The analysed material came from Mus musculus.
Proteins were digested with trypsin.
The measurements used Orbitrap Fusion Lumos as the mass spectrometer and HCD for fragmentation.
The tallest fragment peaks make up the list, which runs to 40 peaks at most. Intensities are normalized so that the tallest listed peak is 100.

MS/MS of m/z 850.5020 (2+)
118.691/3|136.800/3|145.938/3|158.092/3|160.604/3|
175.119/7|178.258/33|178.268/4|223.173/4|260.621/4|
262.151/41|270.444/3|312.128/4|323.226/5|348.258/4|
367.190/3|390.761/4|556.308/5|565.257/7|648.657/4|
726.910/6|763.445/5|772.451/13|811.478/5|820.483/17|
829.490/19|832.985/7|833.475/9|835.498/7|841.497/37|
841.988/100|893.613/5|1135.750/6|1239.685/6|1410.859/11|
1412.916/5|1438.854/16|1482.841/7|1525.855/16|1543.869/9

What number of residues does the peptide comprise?
9 amino acid residues.

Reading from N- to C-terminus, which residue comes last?
Arginine [R].

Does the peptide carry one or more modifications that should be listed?
Yes: a TMTpro tag on the N-terminus and a TMTpro tag on K2.

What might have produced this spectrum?
(tmtpro)-RK(tmtpro)LESSESR
Confidence: 0.99

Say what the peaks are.
175.119 y1 +R | 262.151 y2 +S | 565.257 y5 +SSE | 1239.685 y8 +K(tmtpro)LE | 893.613 b2 +(tmtpro)-RK(tmtpro) | 1135.750 b4 +LE | 1438.854 b7 +SSE | 763.445 b8^2 +S | 158.092 y1-NH3 | 1410.859 a7 | 841.497 prec-H2O^2 | 841.988 prec-NH3^2

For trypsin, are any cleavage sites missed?
2, C-terminal to R1 and K2.